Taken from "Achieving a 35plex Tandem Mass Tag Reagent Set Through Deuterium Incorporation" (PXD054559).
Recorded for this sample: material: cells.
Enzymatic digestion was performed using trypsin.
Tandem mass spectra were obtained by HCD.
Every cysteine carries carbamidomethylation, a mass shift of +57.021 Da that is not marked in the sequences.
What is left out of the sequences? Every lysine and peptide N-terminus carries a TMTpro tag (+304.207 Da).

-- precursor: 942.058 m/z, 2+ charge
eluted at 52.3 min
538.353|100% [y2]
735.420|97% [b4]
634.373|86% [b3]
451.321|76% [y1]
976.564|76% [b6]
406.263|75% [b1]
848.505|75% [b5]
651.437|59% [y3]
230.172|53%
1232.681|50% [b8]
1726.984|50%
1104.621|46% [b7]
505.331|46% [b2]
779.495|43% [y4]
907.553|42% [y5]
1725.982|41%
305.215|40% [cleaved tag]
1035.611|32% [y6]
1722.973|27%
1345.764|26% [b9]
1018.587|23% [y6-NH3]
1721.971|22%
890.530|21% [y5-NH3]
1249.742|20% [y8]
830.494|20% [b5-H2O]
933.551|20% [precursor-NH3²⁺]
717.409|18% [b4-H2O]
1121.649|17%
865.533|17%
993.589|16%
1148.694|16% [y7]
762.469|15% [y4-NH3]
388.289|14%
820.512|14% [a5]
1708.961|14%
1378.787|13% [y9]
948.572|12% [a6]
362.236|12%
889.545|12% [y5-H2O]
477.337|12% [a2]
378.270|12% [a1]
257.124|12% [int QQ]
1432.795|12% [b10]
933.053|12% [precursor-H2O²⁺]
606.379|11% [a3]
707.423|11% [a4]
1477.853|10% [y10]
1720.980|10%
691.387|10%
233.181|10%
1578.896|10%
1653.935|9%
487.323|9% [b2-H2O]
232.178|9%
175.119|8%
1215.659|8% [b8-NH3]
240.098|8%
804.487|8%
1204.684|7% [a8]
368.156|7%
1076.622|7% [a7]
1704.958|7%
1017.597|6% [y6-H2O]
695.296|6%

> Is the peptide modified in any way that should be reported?
No modifications to list.

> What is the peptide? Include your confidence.
TVETLQQQLSK - 0.99

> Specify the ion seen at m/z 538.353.
That's y2 at m/z 538.353, in other words the last 2 residues (SK), charge 1+.

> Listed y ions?
y1, y2, y3, y4, y5, y6, y7, y8, y9 and y10.

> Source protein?
GRIP and coiled-coil domain-containing protein 2 (GCC2, Q8IWJ2), residues 1457 to 1467.